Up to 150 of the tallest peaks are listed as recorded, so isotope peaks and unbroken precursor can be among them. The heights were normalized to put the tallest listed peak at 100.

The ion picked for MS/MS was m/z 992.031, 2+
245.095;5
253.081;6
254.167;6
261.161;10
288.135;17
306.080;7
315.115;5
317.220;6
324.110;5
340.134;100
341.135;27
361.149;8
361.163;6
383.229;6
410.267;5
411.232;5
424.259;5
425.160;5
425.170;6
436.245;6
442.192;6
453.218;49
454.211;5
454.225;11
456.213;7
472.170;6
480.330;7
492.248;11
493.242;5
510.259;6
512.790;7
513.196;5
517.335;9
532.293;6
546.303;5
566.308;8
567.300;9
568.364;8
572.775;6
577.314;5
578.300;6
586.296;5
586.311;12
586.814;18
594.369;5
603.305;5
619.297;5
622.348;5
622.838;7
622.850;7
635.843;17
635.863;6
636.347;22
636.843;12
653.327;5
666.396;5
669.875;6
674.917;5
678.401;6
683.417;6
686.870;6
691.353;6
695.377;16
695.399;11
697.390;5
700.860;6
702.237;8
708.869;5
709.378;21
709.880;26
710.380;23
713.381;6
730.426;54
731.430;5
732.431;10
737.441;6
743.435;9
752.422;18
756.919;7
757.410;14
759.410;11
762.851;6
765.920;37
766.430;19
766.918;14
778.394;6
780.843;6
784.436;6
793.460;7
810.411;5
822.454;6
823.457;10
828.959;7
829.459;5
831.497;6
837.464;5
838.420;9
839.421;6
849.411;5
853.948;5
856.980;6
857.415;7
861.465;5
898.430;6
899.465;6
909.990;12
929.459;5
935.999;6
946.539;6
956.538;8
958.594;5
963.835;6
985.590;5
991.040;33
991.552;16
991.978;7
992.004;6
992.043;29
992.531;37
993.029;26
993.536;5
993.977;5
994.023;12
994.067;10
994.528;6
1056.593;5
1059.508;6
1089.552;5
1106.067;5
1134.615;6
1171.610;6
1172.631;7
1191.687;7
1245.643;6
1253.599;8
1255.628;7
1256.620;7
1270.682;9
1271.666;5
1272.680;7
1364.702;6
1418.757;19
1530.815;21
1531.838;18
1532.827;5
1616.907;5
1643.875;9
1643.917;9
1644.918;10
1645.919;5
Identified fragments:
- y2, 340.134
- y2 13C, 341.135
- internal PQTD, 442.192
- y3, 453.218
- y3 13C, 454.225
- b4, 480.330
- y4, 566.308
- b10^2, 586.311
- b11^2, 635.843
- b11^2 13C, 636.347
- b12-NH3^2, 700.860
- b12^2, 709.378
- b12^2 13C, 709.880
- b12^2 13C2, 710.380
- b6, 730.426
- b6 13C, 731.430
- b13-H2O^2, 756.919
- b13-NH3^2, 757.410
- b13^2, 765.920
- b14^2, 822.454
- b9, 1056.593
- b10, 1171.610
- b11, 1270.682
- b14, 1643.917
- b14 13C, 1644.918
- b14 13C2, 1645.919
Hits:
#1 LRPLSYPQTDVFLIC(+71.04)F (confidence 0.85)
PTMs: propionamide on C15
Calculated monoisotopic mass: 1982.0336 Da
Matched intensity: 33%
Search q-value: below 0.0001
Termini: one end was not made by the enzyme

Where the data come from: Taxon: Homo sapiens. Proteolysis was carried out with trypsin. Instrument = timsTOF Pro.